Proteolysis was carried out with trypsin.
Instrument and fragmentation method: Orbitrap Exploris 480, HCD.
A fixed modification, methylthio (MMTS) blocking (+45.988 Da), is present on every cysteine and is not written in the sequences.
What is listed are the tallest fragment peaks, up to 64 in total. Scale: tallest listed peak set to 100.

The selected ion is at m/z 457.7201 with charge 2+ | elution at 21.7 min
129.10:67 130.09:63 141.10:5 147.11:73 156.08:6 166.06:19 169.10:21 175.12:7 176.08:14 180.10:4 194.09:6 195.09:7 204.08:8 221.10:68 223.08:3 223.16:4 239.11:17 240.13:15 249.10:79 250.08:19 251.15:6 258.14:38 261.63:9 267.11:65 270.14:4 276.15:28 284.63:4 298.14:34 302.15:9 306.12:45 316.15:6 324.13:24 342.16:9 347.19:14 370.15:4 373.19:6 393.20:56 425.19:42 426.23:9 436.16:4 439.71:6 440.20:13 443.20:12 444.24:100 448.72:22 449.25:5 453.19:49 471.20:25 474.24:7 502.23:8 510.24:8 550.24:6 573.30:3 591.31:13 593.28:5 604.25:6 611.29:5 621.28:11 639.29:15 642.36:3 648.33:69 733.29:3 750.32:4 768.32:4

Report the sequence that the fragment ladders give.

Precursor record: m/z 457.7201 | charge 2+ | neutral mass 913.426 Da.

From the C-terminus, the y series, with water plus one proton (19.018) as its origin:
y1 147.11: +128.09 = K
y2 276.15: +129.04 = E
y3 347.19: +71.04 = A
y4 444.24: +97.05 = P
y5 591.31: +147.07 = F
y6 648.33: +57.02 = G
Last y -> MH+ (whole peptide): 266.10 = tentatively E + H, order unknown

In the b series, reading runs from the N-terminus and begins at a proton (1.007):
b2 267.11: +266.10 = tentatively E + H, order unknown
b3 324.13: +57.02 = G
b4 471.20: +147.07 = F
b6 639.29: +168.09 = tentatively A + P, order unknown
b7 768.32: +129.03 = E
Difference between MH+ less water and the last b ion: 128.10 = K

Result: [gap 266.10]GFPAEK, incomplete where a mass is shown.

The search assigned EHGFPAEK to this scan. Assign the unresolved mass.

- EH: calculated 266.102, observed 266.10
The peptide's calculated mass is 913.429 Da.

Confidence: confident
Interpreted peaks: 444.24 (y4), 249.10 (b2-H2O), 147.11 (y1), 648.33 (y6), 129.10 (y1-H2O), 267.11 (b2), 130.09 (y1-NH3), 393.20 (y7^2), 453.19 (b4-H2O), 306.12 (b3-H2O), 258.14 (y2-H2O), 298.14 (int(PAE)), 276.15 (y2), 471.20 (b4), 324.13 (b3), 448.72 (parent-H2O^2), 169.10 (int(PA)), 239.11 (a2), 639.29 (b6), 347.19 (y3), 591.31 (y5), 443.20 (a4), 621.28 (b6-H2O), 342.16 (int(HGF)), 426.23 (y4-H2O), 302.15 (int(GFP)), 195.09 (int(HG)), 373.19 (int(GFPA)), 550.24 (b5-H2O), 141.10 (int(PA-CO)), 611.29 (a6), 284.63 (b5^2), 768.32 (b7), 750.32 (b7-H2O), 573.30 (y5-H2O)